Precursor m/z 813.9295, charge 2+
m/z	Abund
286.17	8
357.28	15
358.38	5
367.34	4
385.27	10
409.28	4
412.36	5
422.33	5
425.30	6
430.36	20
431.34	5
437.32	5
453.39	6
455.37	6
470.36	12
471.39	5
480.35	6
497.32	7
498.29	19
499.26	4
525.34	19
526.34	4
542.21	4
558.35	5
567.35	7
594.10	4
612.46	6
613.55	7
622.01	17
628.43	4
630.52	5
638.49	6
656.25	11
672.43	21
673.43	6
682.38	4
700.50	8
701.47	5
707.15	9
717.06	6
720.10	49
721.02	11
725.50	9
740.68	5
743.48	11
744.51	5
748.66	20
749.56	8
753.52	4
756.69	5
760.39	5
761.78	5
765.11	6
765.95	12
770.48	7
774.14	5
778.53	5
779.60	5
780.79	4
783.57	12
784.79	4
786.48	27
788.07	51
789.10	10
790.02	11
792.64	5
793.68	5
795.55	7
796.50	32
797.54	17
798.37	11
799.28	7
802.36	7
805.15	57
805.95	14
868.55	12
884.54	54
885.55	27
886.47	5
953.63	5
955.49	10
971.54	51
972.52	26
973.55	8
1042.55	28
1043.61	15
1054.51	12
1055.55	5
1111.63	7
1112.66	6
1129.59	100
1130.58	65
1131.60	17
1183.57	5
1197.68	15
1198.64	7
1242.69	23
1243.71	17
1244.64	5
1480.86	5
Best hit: MGPVISASPDNKPSVK [almost certain, 99%]
PTMs: none | Formula: C70H119N19O23S | Intensity explained: 60%
Fragment assignments:
y11+ 1129.59
y11+ M+1 1130.58
parent-H2O++ 805.15
y8+ 884.54
y9+ 971.54
y14++ 720.10
y10+ 1042.55
y8+ M+1 885.55
y9+ M+1 972.52
y12+ 1242.69
y6+ 672.43
y15++ 748.66
y4+ 430.36
b5+ 498.29
y12++ 622.01
y12+ M+1 1243.71
y10+ M+1 1043.61
b12+ 1197.68
a4+ 357.28
a5+ 470.36
b8+ 743.48
b7+ 656.25
b10+ 955.49
b4+ 385.27
b3+ 286.17
y11-H2O+ 1111.63
y7-NH3+ 770.48
b12+ M+1 1198.64
b6-H2O+ 567.35
y6+ M+1 673.43
b7-H2O+ 638.49
b5-H2O+ 480.35
b15+ 1480.86
y5+ 558.35
b8+ M+1 744.51
y4+ M+1 431.34
y4-H2O+ 412.36
b4-H2O+ 367.34
b5+ M+1 499.26
a7+ 628.43

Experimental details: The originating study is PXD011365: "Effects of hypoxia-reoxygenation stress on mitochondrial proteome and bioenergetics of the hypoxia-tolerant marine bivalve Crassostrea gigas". Sample from Magallana gigas. Sample conditions: material: gill mitochondria; extract: phosphoprotein-enriched mitochondrial proteins. The protease used was trypsin. Fragment tolerance: 0.5 m/z.